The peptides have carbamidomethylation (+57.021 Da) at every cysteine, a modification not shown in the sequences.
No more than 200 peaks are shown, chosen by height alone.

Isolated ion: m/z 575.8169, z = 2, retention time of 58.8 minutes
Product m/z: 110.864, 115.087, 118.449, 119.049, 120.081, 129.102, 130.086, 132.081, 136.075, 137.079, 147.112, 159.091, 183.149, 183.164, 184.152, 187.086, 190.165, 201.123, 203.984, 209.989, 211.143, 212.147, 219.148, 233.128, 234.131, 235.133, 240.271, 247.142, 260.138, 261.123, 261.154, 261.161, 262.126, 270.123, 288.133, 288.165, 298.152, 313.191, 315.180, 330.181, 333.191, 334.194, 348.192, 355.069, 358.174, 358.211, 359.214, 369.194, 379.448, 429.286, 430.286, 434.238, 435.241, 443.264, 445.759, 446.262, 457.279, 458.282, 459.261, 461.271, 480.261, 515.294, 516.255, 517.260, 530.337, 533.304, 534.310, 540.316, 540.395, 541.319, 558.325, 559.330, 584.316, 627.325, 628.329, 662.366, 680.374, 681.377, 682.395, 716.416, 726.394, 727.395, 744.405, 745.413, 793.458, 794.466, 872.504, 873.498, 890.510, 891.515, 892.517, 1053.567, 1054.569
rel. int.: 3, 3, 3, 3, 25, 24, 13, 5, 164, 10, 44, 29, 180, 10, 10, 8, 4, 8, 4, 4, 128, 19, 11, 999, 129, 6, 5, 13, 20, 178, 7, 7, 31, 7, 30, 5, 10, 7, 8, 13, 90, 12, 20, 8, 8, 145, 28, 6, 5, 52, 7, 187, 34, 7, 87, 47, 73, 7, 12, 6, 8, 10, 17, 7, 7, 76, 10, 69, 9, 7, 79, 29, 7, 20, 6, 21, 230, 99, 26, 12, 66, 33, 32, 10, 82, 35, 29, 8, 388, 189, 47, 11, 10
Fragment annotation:
y1 +K 147.112
y2 +W 333.191
y3 +T 434.238
y4 +V 533.304
y5 +F 680.374
y6 +L 793.458
y7 +P 890.510
y7^2 445.759
y8 +Y 1053.567
b2 +PY 261.123
b3 +P 358.174
y1-18 129.102
y1-17 130.086
y2-18 315.180
y4-18 515.294
y5-18 662.366
y7-18 872.504
a2 233.128
a3 330.181
PL-28 internal 183.149
VT internal 201.123
PL internal 211.143
FV-28 internal 219.148
FV internal 247.142
TW-28 internal 260.138
LF internal 261.161
TW-18 internal 270.123
TW internal 288.133
FVT internal 348.192
PLF internal 358.211
PLFV internal 457.279
LFVT internal 461.271
PLFVT internal 558.325
PLFVTW internal 744.405
imm F 120.081
imm Y 136.075
imm W 159.091
imm Y 13C 137.079
PL-28 internal 13C 184.152
PL internal 13C 212.147
a2 13C 234.131
a2 13C2 235.133
b2 13C 262.126
y2 13C 334.194
PLF internal 13C 359.214
y3 13C 435.241
y7^2 13C 446.262
PLFV internal 13C 458.282
y4 13C 534.310
PLFVT internal 13C 559.330
y5 13C 681.377
PLFVTW internal 13C 745.413
y6 13C 794.466
y7 13C 891.515
y7 13C2 892.517
y8 13C 1054.569
Candidate: PYPLFVTWK
Estimated confidence: near certain, 99%
Other candidates: nothing close
Formula: C60H83N11O12 | Calculated mass: 1149.6223 Da | Explained intensity: 90% | Observed mass: 1149.619 Da | Stretches of unproven order: none

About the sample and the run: Sample species: Homo sapiens. Frag. method: HCD.